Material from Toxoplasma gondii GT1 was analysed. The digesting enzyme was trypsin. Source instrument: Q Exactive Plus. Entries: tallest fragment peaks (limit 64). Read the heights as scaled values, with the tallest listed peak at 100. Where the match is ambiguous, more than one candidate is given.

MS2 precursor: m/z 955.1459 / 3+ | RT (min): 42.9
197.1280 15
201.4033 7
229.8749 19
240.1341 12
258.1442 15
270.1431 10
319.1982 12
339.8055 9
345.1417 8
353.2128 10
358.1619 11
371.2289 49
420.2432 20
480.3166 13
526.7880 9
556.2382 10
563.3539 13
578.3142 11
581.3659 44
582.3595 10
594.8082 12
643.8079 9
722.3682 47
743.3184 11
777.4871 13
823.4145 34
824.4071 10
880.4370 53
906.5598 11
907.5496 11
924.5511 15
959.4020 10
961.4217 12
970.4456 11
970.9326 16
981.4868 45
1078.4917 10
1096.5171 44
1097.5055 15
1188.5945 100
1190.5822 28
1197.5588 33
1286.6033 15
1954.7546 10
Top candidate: EKLPLPVFPATSQEETDTGTGSSATTAK
Posterior probability: 0.99
Formula: C123H199N31O47
Share of listed intensity explained: 58%
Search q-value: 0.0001
Taxon: Toxoplasma gondii
Order taken from the database: E1-K2, P4-L5, P6-V7, P9-E15, G21-S22, S23-A24, T26-K28
Explained peaks: 319.1982: y3, 420.2432: y4, 578.3142: y6, 722.3682: y8, 823.4145: y9, 880.4370: y10, 981.4868: y11, 1096.5171: y12, 1197.5588: y13, 970.4456: y20²⁺, 258.1442: b2, 371.2289: b3, 581.3659: b5, 777.4871: b7, 924.5511: b8, 1078.4917: y12-H2O, 240.1341: b2-H2O, 563.3539: b5-H2O, 197.1280: internal PV, 270.1431: internal PAT, 345.1417: internal SQE